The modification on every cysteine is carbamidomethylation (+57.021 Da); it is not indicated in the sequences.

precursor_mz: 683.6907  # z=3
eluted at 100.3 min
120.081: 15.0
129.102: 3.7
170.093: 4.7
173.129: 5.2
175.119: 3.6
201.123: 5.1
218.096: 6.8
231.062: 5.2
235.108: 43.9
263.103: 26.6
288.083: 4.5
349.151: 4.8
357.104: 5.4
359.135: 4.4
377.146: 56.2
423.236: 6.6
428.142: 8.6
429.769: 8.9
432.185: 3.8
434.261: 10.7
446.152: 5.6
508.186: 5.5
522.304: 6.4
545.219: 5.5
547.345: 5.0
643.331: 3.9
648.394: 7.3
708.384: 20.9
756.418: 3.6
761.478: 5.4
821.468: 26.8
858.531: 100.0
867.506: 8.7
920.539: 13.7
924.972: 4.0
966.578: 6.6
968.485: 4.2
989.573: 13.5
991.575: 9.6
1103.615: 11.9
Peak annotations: 867.506 y8; 434.261 y8++; 966.578 y9; 924.972 y16++; 968.485 y17++; 201.123 b2; 129.102 y1-H2O; 173.129 a2; 120.081 imm. F
What it could be:
- ISFEEFCAVVGGLDIHKK, weak
Likely interfering peptide: DDGSAVIWVTFR, charge 2, m/z 683.35; its peaks: 175.119 y1; 231.062 b2; 288.083 b3; 423.236 y3; 446.152 b5; 522.304 y4; 545.219 b6; 708.384 y5; 821.468 y6; 920.539 y7; 991.575 y8

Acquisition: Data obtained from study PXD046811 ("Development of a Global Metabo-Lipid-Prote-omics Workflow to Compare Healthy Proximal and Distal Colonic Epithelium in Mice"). This one is from Mus musculus. Sample conditions: genotype: wild type; health: healthy. The peptides result from digestion with trypsin. The measurements used Q Exactive HF-X as the mass spectrometer and HCD for fragmentation.